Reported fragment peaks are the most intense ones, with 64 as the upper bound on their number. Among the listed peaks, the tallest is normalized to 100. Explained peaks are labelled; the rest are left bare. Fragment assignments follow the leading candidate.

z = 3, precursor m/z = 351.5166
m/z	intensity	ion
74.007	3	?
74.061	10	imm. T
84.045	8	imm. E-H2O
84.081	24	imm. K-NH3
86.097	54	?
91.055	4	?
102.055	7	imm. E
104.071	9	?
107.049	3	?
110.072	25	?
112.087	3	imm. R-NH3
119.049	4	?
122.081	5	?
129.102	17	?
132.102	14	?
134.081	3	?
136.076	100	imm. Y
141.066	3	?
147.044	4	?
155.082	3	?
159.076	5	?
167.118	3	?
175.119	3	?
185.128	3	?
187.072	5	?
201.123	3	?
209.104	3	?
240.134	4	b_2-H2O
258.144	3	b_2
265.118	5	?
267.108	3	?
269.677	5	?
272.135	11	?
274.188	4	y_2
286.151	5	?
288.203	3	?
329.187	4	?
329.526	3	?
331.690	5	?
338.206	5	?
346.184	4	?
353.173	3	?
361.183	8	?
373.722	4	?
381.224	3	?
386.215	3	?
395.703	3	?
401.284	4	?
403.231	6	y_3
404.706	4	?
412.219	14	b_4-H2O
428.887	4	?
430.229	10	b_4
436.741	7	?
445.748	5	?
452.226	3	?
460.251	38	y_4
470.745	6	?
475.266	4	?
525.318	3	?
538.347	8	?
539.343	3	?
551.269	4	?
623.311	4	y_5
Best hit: KEATYGERV (secure)
PTMs: none
Elemental formula: C45H73N13O16
Calculated monoisotopic mass: 1051.5298 Da
Intensity explained: 43%
Bond coverage: 5 of 8
Source protein: Ribonucleoside-diphosphate reductase subunit M2 (RRM2, P31350)
Location: 217-225
Neutral mass: 1051.528 Da

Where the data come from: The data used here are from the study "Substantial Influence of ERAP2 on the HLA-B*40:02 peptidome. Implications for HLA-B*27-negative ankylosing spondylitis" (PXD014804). Organism: Homo sapiens. The peptides were measured without protease digestion. Instrument: Q Exactive; fragmentation: HCD.